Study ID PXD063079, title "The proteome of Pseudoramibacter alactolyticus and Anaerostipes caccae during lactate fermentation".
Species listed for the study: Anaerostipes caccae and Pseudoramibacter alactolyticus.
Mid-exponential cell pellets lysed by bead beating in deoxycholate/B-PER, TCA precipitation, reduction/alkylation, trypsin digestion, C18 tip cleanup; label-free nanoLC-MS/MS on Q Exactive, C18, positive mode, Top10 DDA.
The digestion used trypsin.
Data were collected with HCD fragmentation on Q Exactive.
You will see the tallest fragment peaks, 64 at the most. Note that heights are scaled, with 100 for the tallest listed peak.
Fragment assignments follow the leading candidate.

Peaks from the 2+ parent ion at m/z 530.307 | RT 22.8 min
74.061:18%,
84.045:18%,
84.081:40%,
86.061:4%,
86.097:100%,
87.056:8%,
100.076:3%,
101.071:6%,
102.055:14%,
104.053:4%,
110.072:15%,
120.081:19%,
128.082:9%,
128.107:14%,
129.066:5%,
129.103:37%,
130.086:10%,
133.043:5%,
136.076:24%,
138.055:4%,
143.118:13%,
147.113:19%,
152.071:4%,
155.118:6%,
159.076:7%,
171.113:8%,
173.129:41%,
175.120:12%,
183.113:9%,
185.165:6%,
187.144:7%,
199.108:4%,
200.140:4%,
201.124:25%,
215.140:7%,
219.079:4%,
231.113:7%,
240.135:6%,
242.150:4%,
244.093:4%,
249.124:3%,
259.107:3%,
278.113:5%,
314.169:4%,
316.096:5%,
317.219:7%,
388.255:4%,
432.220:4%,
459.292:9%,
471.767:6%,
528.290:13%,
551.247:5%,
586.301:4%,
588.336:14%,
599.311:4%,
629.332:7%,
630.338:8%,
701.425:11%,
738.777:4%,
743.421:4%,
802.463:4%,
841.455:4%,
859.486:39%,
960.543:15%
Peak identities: 86.097 Imm-L/I, 173.129 a2, 84.081 Imm-K-NH3, 859.486 y9, 129.103 y1-H2O, 201.124 b2, 147.113 y1, 84.045 Imm-E-H2O, 74.061 Imm-T, 960.543 y10, 588.336 y6, 102.055 Imm-E, 143.118 GL-CO internal, 701.425 y7, 130.086 y1-NH3, 459.292 y5, 183.113 b2-H2O, 171.113 GL internal, 187.144 TL-CO internal, 159.076 TG internal, 317.219 y3, 215.140 TL internal, 101.071 AG-CO internal, 471.767 y10-H2O^2, 240.135 b3-H2O, 129.066 AG internal, 388.255 y4, 242.150 AGL internal, 802.463 y8, 314.169 LEA internal
Best match: VTGTLEAAGLK
Confidence: 0.99
Modified residues: none
Calculated monoisotopic mass: 1058.5972 Da
Bond coverage: 9 of 10
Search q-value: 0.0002
Organism: Anaerostipes caccae
Observed mass: 1058.599 Da
Order taken from the database: G9-L10